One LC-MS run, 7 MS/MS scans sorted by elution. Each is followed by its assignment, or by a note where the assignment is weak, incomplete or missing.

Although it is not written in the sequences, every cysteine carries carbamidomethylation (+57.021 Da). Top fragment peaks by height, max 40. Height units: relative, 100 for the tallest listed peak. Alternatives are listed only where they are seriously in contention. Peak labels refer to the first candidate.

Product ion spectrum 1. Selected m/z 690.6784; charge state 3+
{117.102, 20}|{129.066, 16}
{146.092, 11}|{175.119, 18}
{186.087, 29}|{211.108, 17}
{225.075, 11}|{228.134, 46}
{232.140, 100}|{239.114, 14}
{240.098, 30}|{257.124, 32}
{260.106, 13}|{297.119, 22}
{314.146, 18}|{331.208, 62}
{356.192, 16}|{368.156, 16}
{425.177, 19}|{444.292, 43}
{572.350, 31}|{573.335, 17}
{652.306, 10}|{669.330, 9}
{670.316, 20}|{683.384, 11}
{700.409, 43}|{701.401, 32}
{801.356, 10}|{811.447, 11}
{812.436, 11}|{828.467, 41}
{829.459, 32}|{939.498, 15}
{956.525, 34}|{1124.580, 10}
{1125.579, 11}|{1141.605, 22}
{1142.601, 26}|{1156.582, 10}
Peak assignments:
175.12 y1+
232.14 y2+
331.21 y3+
444.29 y4+
572.35 y5+
700.41 y6+
828.47 y7+
956.53 y8+
1141.61 y10+
228.13 b2+
356.19 b3+
670.32 b6+
801.36 b7+
683.38 y6-NH3+
811.45 y7-NH3+
939.50 y8-NH3+
1124.58 y10-NH3+
211.11 b2-NH3+
652.31 b6-H2O+
186.09 QG internal
257.12 QQ internal
260.11 MQ internal
314.15 QQG internal
1125.58 y10-NH3+ M+1
1142.60 y10+ M+1
Peptide: VQQQGQ[Deamidated]MQGQQQQQIVGR
Confidence in the match: 0.45
Could also be: VQQQ[Deamidated]GQMQGQQQQQIVGR (0.30); VQQQGQMQGQQQQQIVGR at M+1 (0.10)

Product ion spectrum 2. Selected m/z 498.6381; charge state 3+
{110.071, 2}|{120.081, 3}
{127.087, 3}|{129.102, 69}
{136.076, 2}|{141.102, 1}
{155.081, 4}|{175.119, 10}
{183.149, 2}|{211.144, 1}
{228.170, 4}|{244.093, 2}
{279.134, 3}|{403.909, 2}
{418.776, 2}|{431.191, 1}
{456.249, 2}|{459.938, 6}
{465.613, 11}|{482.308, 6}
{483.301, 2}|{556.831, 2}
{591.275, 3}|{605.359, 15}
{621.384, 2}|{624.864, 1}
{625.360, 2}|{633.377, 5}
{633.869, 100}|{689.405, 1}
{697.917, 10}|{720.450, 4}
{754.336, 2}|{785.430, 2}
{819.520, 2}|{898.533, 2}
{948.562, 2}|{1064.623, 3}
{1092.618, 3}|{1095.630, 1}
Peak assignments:
175.12 y1+
482.31 y4+
418.78 y7++
483.30 y8++
556.83 y9++
605.36 y10++
403.91 y10+++
633.87 y11++
697.92 y12++
465.61 y12+++
228.17 b2+
621.38 y5-NH3+
720.45 y6-NH3+
819.52 y7-NH3+
948.56 y8-NH3+
1095.63 y9-NH3+
625.36 y11-NH3++
689.41 y12-NH3++
211.14 b2-NH3+
1092.62 b10-NH3+
127.09 GP-CO internal
155.08 GP internal
431.19 GPFQ[Deamidated] internal
120.08 immonium F
Peptide: VKGPFQ[Deamidated]VVRPPLR
Confidence in the match: 0.99
Chemical formula: C70H116N20O16
Cleavages seen: 8 of 12
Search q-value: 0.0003
Stretches of unproven order: V7-R9, P10-L12

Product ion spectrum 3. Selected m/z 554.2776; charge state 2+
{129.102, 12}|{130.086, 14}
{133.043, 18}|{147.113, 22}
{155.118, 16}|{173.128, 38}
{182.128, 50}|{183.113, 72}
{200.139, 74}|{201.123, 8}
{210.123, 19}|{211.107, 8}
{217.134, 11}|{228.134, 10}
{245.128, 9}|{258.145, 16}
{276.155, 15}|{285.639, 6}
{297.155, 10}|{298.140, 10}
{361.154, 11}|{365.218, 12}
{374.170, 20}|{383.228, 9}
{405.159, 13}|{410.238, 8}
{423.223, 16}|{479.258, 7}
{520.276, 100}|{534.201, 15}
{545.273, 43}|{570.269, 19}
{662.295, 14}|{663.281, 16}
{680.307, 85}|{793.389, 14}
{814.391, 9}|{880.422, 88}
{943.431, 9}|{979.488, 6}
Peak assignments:
147.11 y1+
276.16 y2+
423.22 y3+
520.28 y4+
680.31 y5+
793.39 y6+
880.42 y7+
979.49 y8+
228.13 b2+
129.10 y1-H2O+
130.09 y1-NH3+
258.15 y2-H2O+
663.28 y5-NH3+
210.12 b2-H2O+
211.11 b2-NH3+
297.16 b3-H2O+
298.14 b3-NH3+
410.24 b4-H2O+
570.27 b5-H2O+
814.39 b7-H2O+
943.43 b8-H2O+
200.14 a2+
545.27 p-H2O++
173.13 SI-CO internal
183.11 SI-H2O internal
201.12 SI internal
217.13 PF-CO internal
245.13 PF internal
361.15 SIC internal
374.17 PFQ[Deamidated] internal
405.16 CPF internal
534.20 CPFQ[Deamidated] internal
133.04 immonium C(cam)
Peptide: QVSICPFQ[Deamidated]K
Confidence in the match: 0.99
Chemical formula: C49H78N12O15S
Cleavages seen: 8 of 8
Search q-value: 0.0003
Stretches of unproven order: none

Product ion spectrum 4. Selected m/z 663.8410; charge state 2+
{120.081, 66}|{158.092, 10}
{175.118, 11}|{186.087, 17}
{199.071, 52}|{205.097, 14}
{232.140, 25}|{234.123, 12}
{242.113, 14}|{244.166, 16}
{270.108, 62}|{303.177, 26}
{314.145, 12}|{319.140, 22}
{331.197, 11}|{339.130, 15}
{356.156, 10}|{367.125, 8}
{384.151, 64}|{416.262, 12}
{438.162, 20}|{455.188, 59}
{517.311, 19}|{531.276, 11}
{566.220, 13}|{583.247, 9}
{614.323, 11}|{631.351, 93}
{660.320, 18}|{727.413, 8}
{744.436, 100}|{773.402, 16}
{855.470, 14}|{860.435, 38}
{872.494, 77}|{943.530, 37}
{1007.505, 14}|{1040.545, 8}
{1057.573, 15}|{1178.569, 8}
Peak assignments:
175.12 y1+
232.14 y2+
303.18 y3+
416.26 y4+
517.31 y5+
631.35 y6+
744.44 y7+
872.49 y8+
943.53 y9+
1057.57 y10+
199.07 b2+
270.11 b3+
384.15 b4+
455.19 b5+
583.25 b6+
158.09 y1-NH3+
614.32 y6-NH3+
727.41 y7-NH3+
855.47 y8-NH3+
1040.55 y10-NH3+
367.13 b4-NH3+
438.16 b5-NH3+
566.22 b6-NH3+
242.11 a3+
356.16 a4+
186.09 AN internal
314.15 NAQ internal
Peptide: TN[Ammonia-loss]ANAQINTLAGR
Confidence in the match: 0.75

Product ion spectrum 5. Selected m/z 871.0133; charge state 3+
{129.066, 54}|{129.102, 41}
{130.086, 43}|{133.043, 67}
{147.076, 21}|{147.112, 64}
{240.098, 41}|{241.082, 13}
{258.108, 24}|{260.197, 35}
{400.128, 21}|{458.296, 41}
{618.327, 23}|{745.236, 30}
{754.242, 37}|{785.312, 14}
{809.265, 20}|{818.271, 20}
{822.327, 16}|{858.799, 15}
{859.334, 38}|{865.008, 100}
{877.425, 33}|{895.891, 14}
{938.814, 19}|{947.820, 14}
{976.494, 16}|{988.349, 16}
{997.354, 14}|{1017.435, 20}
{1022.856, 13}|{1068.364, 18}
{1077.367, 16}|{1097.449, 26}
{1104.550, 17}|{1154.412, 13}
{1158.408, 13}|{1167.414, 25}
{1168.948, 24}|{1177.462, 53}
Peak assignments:
147.11 y1+
260.20 y2+
458.30 y4+
618.33 y5+
877.43 y7+
976.49 y8+
1104.55 y9+
895.89 y14++
1017.44 y16++
1097.45 y17++
1177.46 y18++
785.31 y18+++
258.11 b2+
129.10 y1-H2O+
130.09 y1-NH3+
1168.95 y18-NH3++
240.10 b2-H2O+
241.08 b2-NH3+
400.13 b3-H2O+
865.01 p-H2O+++
133.04 immonium C(cam)
Peptide: EQCCNELYQEDQVCVCPTLK with a calcium ion in place of two protons (+37.947 Da) (unlocalised)
Confidence in the match: 0.90

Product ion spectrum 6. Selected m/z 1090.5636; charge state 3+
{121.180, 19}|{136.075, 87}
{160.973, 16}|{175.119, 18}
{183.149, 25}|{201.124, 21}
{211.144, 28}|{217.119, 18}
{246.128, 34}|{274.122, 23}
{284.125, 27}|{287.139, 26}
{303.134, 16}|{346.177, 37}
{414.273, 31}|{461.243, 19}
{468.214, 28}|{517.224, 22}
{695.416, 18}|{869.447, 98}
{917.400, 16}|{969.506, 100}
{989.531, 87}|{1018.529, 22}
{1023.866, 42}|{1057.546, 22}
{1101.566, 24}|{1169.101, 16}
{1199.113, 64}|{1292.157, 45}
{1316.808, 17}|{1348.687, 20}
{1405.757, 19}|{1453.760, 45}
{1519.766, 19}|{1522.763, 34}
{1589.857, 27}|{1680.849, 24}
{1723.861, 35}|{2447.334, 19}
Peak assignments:
175.12 y1+
869.45 y8+
1680.85 y15+
1199.11 y21++
1292.16 y23++
1348.69 y24++
1453.76 y26++
969.51 y26+++
1023.87 y27+++
1057.55 y28+++
201.12 b2+
461.24 b4+
1589.86 b14+
346.18 b3-H2O+
284.13 ADP internal
136.08 immonium Y
Peptide: VTYPIIADPNKEIIPQLNMIDPIENGPSR with a sodium ion in place of a proton (+21.982 Da); the site is not settled
Confidence in the match: 0.40

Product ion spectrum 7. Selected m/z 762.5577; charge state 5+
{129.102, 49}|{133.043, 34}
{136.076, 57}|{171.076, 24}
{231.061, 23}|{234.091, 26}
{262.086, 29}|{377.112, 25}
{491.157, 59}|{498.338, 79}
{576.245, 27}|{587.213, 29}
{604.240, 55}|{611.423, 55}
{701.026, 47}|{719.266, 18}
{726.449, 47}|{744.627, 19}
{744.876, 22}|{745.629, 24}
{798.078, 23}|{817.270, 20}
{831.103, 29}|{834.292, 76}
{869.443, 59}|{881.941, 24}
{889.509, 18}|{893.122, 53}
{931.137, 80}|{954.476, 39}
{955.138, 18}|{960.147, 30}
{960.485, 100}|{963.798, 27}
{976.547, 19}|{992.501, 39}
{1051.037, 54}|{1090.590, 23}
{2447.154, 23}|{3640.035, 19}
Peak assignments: no ion series assigned
Peptide: unassigned

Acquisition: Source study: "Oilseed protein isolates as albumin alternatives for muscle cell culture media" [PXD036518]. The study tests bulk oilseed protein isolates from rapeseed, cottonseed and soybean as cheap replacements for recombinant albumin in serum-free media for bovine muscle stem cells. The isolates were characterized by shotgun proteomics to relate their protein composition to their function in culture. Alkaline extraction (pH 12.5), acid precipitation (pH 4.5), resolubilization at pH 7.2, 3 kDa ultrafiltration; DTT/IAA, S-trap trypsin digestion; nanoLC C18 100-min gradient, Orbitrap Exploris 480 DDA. Experimental condition: organism: Brassica napus; material: rapeseed protein isolate; extract: alkaline extraction, acid precipitation, soluble at pH 7.2, ultrafiltration 3 kDa. The digest was prepared with trypsin. Data were collected with HCD fragmentation on Orbitrap Exploris 480.